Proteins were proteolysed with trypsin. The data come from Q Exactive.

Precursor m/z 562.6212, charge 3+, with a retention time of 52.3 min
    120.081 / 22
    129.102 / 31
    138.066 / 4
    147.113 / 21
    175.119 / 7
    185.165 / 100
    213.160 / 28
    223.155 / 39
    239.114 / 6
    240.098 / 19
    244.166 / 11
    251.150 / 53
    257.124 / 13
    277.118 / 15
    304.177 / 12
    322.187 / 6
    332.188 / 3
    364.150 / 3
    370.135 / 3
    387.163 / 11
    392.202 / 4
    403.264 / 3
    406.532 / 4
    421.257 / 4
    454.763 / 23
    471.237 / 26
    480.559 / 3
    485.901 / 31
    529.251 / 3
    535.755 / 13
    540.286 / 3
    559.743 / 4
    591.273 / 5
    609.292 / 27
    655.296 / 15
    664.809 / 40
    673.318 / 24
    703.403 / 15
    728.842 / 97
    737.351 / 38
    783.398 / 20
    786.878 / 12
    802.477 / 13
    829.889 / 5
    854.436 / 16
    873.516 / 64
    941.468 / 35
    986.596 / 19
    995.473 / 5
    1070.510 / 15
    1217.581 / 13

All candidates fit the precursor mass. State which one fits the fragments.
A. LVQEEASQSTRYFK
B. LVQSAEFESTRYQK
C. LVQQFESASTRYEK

C; LVQQFESASTRYEK.

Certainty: very high, 99%
Annotation:
imm(F): 120.081
y1-H2O: 129.102
y1: 147.113
a2: 185.165
b2: 213.160
internal-QQ: 257.124
internal-FE: 277.118
internal-FES: 364.150
y6^2: 392.202
y8^2: 471.237
y9^2: 535.755
y10^2: 609.292
y11-NH3^2: 664.809
y11^2: 673.318
y12-NH3^2: 728.842
y12^2: 737.351
y6: 783.398
y13^2: 786.878
y7: 854.436
y8: 941.468
y9: 1070.510
y10: 1217.581